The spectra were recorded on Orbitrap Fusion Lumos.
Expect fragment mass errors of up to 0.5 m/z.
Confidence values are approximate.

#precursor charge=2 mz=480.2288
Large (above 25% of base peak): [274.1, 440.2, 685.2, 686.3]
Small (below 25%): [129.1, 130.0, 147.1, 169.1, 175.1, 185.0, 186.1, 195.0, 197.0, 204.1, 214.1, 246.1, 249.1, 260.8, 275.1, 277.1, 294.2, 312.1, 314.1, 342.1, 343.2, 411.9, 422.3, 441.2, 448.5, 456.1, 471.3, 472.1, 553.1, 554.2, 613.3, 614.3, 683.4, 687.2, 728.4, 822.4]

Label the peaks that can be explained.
{"147.1": "y1", "246.1": "y2", "343.2": "y3", "440.2": "y4", "554.2": "y5", "683.4": "y6", "342.1": "y6^2", "277.1": "b2", "129.1": "y1-H2O", "130.0": "y1-NH3", "422.3": "y4-H2O", "249.1": "a2", "471.3": "parent-H2O^2", "441.2": "y4 iso1"}

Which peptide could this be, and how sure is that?
M(+15.99)EENPPVK
Posterior probability: 0.99

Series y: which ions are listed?
y1, y2, y3, y4, y5 and y6.

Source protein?
Versican core protein (Fragments) (Vcan, Q9ERB4), residues 26 to 33.